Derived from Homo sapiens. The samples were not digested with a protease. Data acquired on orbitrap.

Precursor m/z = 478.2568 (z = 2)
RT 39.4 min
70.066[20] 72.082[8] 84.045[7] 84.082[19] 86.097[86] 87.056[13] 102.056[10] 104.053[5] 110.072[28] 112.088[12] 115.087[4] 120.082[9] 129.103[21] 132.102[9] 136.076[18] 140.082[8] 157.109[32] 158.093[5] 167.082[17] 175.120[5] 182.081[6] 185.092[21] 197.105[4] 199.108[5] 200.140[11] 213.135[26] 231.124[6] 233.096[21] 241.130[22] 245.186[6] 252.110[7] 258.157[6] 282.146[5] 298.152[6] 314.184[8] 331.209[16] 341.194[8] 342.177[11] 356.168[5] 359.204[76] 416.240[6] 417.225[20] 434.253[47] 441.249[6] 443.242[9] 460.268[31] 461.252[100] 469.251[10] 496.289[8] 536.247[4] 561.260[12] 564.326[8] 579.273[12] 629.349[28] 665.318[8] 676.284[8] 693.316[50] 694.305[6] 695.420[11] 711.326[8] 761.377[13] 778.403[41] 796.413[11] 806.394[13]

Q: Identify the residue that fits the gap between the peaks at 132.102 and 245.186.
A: For a gap of 113.084, the match is leucine or isoleucine (L/I), with residue mass 113.084.

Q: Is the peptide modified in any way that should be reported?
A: No, nothing to report.

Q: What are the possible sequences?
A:
- EMAKHNLL: strong

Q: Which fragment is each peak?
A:
m/z 86.097: immonium L/I
m/z 693.316: b6-H2O+
m/z 110.072: immonium H
m/z 233.096: a2+
m/z 84.082: immonium K-NH3
m/z 806.394: b7-H2O+
m/z 87.056: immonium N
m/z 579.273: b5-H2O+
m/z 695.420: y6+
m/z 102.056: a1+
m/z 469.251: precursor-H2O++
m/z 132.102: y1+
m/z 711.326: b6+
m/z 496.289: y4+
m/z 84.045: immonium E-H2O
m/z 694.305: b6-NH3+
m/z 245.186: y2+
m/z 356.168: b6++
m/z 104.053: immonium M

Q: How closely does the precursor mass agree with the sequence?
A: The calculated m/z comes out at 478.2551, for an error of +3.5 ppm.

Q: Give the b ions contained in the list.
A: b6.

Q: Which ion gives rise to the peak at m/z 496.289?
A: m/z 496.289 represents y4+, namely the last 4 residues (HNLL), charge 1+.

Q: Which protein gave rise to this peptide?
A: Endoribonuclease LACTB2 (LACTB2, Q53H82), residues 255 to 262.